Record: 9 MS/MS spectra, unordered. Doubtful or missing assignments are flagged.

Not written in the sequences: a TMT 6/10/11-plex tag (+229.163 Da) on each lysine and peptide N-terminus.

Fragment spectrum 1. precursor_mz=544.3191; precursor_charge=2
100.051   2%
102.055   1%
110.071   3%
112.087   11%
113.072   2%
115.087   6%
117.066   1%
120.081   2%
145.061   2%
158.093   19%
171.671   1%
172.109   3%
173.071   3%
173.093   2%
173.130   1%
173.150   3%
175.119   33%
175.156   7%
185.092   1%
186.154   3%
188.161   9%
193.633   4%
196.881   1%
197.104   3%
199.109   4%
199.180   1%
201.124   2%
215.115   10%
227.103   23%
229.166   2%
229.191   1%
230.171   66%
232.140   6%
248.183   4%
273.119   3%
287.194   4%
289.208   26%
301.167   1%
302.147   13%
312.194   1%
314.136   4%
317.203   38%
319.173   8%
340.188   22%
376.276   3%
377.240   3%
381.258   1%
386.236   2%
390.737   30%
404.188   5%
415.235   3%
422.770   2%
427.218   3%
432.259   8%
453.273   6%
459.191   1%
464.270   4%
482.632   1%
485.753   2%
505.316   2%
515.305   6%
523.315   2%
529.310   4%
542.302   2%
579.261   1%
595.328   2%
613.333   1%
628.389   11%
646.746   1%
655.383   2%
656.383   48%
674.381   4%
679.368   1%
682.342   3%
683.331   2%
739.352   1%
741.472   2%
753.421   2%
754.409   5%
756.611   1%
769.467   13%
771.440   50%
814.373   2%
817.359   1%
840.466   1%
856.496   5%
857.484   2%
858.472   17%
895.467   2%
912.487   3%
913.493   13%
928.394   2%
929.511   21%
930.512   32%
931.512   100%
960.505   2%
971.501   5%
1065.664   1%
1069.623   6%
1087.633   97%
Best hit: SPEIISGR
Chance of being right: 0.80
Peak assignments: imm(E) (102.06), imm(R-NH3) (112.09), y_1-NH3 (158.09), y_1 (175.12), y_2-NH3 (215.12), intact tag (230.17), y_2 (232.14), a_1 (289.21), y_3-H2O (301.17), y_3-NH3 (302.15), b_1 (317.20), y_3 (319.17), internal-PEI (340.19), y_4-NH3 (415.24), y_4 (432.26), internal-PEII (453.27), a_3 (515.31), a_4 (628.39), b_4 (656.38), y_6 (674.38), a_5 (741.47), y_7-H2O (753.42), y_7-NH3 (754.41), b_5 (769.47), y_7 (771.44), b_6 (856.50), precursor (1087.63)

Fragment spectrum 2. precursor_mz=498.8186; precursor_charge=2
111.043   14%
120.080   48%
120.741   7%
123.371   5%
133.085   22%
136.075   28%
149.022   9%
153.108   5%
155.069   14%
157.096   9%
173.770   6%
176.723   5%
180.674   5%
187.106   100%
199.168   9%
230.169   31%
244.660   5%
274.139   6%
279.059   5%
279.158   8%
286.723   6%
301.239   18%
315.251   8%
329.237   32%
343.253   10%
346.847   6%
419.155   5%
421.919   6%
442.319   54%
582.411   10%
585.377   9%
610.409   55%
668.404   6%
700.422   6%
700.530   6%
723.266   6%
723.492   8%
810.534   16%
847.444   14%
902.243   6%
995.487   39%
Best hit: VLPALSPA
Chance of being right: 0.55
Peak assignments: y_2 (187.11), intact tag (230.17), y_3 (274.14), a_1 (301.24), b_1 (329.24), b_2 (442.32), a_4 (582.41), b_4 (610.41), b_5 (723.49), b_6 (810.53)

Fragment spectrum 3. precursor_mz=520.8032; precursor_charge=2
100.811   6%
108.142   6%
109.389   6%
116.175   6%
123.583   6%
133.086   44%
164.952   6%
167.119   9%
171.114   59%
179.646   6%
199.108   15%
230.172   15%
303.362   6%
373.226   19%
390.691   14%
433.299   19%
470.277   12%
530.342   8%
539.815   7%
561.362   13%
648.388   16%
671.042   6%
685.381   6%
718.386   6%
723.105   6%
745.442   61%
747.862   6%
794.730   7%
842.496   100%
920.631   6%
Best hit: no peptide assigned

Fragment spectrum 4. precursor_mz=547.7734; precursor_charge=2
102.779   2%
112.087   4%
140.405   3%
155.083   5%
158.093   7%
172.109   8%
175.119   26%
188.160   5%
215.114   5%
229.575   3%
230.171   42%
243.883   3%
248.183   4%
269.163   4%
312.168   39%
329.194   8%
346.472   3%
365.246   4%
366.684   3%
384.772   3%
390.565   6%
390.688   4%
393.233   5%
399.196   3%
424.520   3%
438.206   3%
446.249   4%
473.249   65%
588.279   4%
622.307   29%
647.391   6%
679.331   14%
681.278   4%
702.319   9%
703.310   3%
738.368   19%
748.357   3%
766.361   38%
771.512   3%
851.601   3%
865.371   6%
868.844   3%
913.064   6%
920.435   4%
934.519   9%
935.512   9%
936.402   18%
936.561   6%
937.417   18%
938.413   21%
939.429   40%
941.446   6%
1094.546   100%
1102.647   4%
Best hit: YNDGSPGR
Chance of being right: 0.85
Peak assignments: imm(R-NH3) (112.09), y_1-NH3 (158.09), y_1 (175.12), y_2-NH3 (215.11), intact tag (230.17), y_3-NH3 (312.17), y_3 (329.19), b_1 (393.23), y_4-NH3 (399.20), y_5 (473.25), y_6 (588.28), b_3 (622.31), b_4 (679.33), y_7 (702.32), a_5 (738.37), b_5-H2O (748.36), b_5 (766.36), b_7 (920.44), precursor (1094.55)

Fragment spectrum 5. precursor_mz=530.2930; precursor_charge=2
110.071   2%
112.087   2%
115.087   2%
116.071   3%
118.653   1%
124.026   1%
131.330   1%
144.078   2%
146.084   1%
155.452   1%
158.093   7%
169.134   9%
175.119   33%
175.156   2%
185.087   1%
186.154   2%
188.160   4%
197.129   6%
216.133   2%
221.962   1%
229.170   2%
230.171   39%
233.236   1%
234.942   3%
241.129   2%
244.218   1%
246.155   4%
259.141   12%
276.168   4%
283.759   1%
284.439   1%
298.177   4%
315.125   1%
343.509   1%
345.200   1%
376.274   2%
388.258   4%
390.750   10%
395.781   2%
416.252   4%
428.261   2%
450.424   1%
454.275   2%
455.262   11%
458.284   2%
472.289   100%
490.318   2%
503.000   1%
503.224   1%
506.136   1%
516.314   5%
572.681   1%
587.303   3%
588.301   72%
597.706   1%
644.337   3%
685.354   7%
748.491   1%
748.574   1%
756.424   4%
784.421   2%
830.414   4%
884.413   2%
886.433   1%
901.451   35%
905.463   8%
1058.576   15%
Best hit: WGDPVTR
Chance of being right: 0.80
Peak assignments: imm(R-NH3) (112.09), y_1-NH3 (158.09), internal-PV-CO (169.13), y_1 (175.12), internal-PV (197.13), intact tag (230.17), y_2-NH3 (259.14), y_2 (276.17), internal-PVT (298.18), a_1 (388.26), b_1 (416.25), y_4-H2O (454.28), b_2-H2O (455.26), y_4 (472.29), b_3 (588.30), y_6 (644.34), b_4 (685.35), a_5 (756.42), b_5 (784.42)

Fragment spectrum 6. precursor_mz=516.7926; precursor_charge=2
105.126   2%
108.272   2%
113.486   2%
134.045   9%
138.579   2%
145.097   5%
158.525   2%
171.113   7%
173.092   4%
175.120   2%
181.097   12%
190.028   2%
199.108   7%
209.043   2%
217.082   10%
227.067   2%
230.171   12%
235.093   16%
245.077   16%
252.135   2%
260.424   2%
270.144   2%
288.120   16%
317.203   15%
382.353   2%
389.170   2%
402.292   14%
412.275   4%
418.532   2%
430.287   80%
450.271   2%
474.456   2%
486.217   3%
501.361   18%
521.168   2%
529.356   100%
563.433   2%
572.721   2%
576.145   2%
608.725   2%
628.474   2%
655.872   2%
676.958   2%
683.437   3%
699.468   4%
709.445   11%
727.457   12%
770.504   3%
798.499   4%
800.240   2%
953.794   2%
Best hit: SLVPTATD
Chance of being right: 0.80
Peak assignments: y_1 (134.05), internal-TA-CO (145.10), internal-PT-CO (171.11), internal-TA (173.09), internal-PT-H2O (181.10), internal-PT (199.11), y_2-H2O (217.08), intact tag (230.17), y_2 (235.09), internal-PTA-H2O (252.14), internal-PTA (270.14), y_3-H2O (288.12), b_1 (317.20), y_4-H2O (389.17), a_2 (402.29), b_2-H2O (412.28), b_2 (430.29), y_5-H2O (486.22), a_3 (501.36), b_3 (529.36), b_5-H2O (709.45), b_5 (727.46), a_6 (770.50), b_6 (798.50)

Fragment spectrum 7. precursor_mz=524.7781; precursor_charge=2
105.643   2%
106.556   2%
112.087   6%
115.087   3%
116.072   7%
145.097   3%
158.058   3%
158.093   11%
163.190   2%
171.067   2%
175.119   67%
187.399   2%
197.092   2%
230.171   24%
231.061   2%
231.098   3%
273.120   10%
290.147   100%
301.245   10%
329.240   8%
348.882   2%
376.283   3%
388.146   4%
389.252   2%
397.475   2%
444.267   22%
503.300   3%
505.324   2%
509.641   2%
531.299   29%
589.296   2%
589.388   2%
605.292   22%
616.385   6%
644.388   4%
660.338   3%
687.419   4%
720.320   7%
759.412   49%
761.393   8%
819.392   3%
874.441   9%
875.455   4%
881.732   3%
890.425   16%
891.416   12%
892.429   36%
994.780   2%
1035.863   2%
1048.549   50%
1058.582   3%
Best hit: VDSIDDR
Chance of being right: 0.75
Peak assignments: imm(R-NH3) (112.09), y_1-NH3 (158.09), y_1 (175.12), intact tag (230.17), internal-DD (231.06), y_2-NH3 (273.12), y_2 (290.15), a_1 (301.25), b_1 (329.24), y_3-NH3 (388.15), b_2 (444.27), a_3 (503.30), b_3 (531.30), y_5 (605.29), b_4 (644.39), y_6 (720.32), b_5 (759.41), b_6 (874.44), precursor (1048.55)

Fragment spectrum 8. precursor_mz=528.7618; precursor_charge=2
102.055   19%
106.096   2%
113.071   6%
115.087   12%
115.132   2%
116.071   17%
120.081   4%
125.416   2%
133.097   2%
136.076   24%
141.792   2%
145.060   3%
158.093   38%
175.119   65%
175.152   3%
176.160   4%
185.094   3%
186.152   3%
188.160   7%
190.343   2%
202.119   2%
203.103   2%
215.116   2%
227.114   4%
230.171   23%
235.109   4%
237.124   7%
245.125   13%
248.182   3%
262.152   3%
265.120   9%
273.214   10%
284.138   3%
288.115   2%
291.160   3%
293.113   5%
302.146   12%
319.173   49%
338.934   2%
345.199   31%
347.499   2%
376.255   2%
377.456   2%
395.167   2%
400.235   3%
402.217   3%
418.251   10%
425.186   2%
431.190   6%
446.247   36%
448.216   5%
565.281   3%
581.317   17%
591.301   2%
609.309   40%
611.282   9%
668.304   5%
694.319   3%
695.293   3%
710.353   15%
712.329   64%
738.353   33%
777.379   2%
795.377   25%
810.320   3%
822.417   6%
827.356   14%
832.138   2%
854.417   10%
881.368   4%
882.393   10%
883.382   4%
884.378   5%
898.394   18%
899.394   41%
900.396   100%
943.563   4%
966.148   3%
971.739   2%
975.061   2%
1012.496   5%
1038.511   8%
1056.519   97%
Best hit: DTYEGSR
Chance of being right: 0.85
Peak assignments: imm(E) (102.06), imm(Y) (136.08), internal-GS (145.06), y_1-NH3 (158.09), y_1 (175.12), intact tag (230.17), internal-TY-CO (237.12), y_2-NH3 (245.13), y_2 (262.15), internal-TY (265.12), internal-YE (293.11), y_3-NH3 (302.15), y_3 (319.17), b_1 (345.20), a_2 (418.25), y_4-NH3 (431.19), b_2 (446.25), y_4 (448.22), a_3 (581.32), b_3-H2O (591.30), b_3 (609.31), y_5 (611.28), y_6-H2O (694.32), y_6 (712.33), b_4 (738.35), b_5 (795.38), precursor (1056.52)

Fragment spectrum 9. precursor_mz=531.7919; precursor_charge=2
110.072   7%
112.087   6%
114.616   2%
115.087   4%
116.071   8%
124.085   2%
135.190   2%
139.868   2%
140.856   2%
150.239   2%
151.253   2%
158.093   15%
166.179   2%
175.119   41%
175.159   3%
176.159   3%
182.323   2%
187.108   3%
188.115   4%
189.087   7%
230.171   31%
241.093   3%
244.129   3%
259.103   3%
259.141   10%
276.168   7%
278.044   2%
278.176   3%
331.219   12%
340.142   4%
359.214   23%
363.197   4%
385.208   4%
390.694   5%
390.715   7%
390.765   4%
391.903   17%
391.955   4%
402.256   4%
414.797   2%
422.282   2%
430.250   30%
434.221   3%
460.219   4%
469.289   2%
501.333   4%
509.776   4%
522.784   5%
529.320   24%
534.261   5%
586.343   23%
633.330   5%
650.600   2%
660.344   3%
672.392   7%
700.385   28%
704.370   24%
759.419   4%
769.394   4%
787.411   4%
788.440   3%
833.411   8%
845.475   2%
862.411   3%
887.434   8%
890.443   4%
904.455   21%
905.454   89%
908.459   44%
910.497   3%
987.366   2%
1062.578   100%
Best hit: EAVGNSTR
Chance of being right: 0.90
Peak assignments: imm(R-NH3) (112.09), y_1-NH3 (158.09), y_1 (175.12), intact tag (230.17), internal-GNS-H2O (241.09), internal-GNS (259.10), y_2-NH3 (259.14), y_2 (276.17), a_1 (331.22), b_1 (359.21), y_3 (363.20), a_2 (402.26), b_2 (430.25), y_4-NH3 (460.22), a_3 (501.33), precursor-H2O 2+ (522.78), b_3 (529.32), y_5 (534.26), b_4 (586.34), y_6 (633.33), a_5 (672.39), b_5 (700.39), y_7 (704.37), a_6 (759.42), b_6-H2O (769.39), b_6 (787.41), precursor (1062.58)

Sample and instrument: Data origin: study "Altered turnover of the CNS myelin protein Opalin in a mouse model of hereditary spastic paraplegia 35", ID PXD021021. The specimen is from Mus musculus. Sample details: material: brain myelin; mixed conditions: wild type and FA2H knockout at 6, 13 and 17 months. enzyme=trypsin. For these measurements the instrument was LTQ Orbitrap Velos. Multiply charged fragments may be listed at their singly charged m/z, since the data were charge-deconvoluted.